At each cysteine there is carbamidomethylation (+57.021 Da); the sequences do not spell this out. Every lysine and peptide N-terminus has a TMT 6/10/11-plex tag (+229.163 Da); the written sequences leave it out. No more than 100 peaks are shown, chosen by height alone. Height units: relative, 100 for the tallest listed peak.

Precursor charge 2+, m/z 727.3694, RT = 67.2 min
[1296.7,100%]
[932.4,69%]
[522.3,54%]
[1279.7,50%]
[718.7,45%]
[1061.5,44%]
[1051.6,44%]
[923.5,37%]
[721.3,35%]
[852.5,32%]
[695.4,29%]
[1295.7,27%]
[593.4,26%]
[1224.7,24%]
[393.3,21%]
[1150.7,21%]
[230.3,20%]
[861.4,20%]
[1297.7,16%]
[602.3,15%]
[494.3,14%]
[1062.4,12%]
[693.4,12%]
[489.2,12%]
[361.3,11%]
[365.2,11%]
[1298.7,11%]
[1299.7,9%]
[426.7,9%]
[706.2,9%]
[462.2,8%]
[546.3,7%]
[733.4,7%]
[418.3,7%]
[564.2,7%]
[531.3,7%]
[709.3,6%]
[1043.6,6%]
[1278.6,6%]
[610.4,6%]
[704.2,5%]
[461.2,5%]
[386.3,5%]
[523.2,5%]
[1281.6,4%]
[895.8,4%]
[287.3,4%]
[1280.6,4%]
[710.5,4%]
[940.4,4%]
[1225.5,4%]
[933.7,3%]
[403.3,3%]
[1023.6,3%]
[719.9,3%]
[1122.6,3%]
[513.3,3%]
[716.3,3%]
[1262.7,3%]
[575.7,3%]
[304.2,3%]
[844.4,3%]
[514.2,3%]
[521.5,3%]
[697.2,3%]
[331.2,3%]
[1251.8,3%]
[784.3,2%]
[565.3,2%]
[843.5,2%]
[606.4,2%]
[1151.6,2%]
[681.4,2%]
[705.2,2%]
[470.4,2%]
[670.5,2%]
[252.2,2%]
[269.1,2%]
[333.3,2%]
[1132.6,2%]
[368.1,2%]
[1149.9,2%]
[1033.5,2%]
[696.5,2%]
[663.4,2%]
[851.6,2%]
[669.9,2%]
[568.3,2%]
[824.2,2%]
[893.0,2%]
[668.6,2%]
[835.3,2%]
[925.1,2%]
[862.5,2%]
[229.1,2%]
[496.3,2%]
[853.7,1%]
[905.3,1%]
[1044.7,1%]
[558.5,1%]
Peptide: YEAQMAQVER
Confidence in the match: near certain, 99%
Precursor mass error: +0.6 ppm | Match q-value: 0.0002 | Source protein: Flagellar associated protein (PAPYR_10843, A0ABQ8U541) | Residues: 207-216 | Measured neutral mass: 1452.724 Da | Stretches of unproven order: none
Ion assignments: 287.3 y2-NH3 | 304.2 y2 | 365.2 a1 | 386.3 y3-NH3 | 393.3 b1 | 403.3 y3 | 494.3 a2 | 513.3 y4-H2O | 522.3 b2 | 523.2 b2 M+1 | 593.4 b3 | 602.3 y5 | 693.4 a4 | 716.3 y6-NH3 | 718.7 precursor-H2O²⁺ | 721.3 b4 | 733.4 y6 | 843.5 y7-H2O | 844.4 y7-NH3 | 852.5 b5 | 861.4 y7 | 862.5 y7 M+1 | 923.5 b6 | 932.4 y8 | 1023.6 a7 | 1043.6 y9-H2O | 1044.7 y9-H2O M+1 | 1051.6 b7 | 1061.5 y9 | 1062.4 y9 M+1 | 1122.6 a8 | 1132.6 b8-H2O | 1150.7 b8 | 1151.6 b8 M+1 | 1262.7 b9-NH3 | 1279.7 b9 | 1280.6 b9 M+1

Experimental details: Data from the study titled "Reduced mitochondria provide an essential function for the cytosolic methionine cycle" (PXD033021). Species: Paratrimastix pyriformis. Recorded for this sample: material: cells; tmt channels: differential centrifugation subcellular fractions (LOPIT). The digesting enzyme was trypsin. Spectra from Orbitrap Fusion, fragmentation method CID. Low-resolution MS/MS; allow 0.5 m/z on fragment masses.